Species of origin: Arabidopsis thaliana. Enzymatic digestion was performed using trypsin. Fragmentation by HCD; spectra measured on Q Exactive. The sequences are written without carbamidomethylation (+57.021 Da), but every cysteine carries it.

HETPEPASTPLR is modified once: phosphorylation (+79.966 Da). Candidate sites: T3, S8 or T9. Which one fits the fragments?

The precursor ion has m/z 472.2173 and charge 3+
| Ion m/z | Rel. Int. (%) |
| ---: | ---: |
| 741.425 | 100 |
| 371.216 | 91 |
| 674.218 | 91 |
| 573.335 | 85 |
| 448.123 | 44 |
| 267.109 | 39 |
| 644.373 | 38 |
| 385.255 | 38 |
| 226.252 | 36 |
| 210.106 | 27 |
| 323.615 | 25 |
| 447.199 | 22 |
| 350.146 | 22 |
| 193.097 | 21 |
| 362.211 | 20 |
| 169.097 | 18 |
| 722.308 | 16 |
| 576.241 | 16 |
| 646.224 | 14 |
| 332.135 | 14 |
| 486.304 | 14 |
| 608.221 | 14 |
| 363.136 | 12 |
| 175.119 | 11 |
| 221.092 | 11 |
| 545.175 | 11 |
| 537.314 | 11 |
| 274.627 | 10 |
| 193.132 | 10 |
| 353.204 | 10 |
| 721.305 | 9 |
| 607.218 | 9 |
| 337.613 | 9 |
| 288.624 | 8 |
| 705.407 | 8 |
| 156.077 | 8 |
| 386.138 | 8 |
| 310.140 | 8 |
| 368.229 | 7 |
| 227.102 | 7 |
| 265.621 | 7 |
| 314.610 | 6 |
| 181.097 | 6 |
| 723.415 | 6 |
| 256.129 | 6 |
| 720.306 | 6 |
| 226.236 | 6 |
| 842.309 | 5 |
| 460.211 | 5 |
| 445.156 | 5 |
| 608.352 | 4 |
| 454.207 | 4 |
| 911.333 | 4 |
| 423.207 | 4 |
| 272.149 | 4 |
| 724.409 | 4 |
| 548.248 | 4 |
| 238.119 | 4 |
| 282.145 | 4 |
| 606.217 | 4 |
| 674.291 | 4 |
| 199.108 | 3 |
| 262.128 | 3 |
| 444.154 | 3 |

The location is T3: HET(ph)PEPASTPLR. The fragment evidence, y7++ at 371.216, b5 at 674.218 and y7 at 741.425, agrees with T3 but not with S8. y7++ at 371.216, b5 at 674.218 and y7 at 741.425: consistent with T3, not with T9.

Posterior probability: 99%
Peak annotations: 175.119 [y1], 385.255 [y3], 193.132 [y3++], 486.304 [y4], 573.335 [y5], 644.373 [y6], 741.425 [y7], 371.216 [y7++], 267.109 [b2], 448.123 [b3], 545.175 [b4], 674.218 [b5], 337.613 [b5++], 386.138 [b6++], 842.309 [b7], 368.229 [y3-NH3], 723.415 [y7-H2O], 362.211 [y7-H2O++], 350.146 [b3-H3PO4], 447.199 [b4-H3PO4], 576.241 [b5-H3PO4], 288.624 [b5-H3PO4++], 911.333 [b8-H2O], 646.224 [a5], 169.097 [internal PA], 181.097 [internal TP-H2O], 199.108 [internal TP], 227.102 [internal PE], 238.119 [internal PAS-H2O], 256.129 [internal PAS]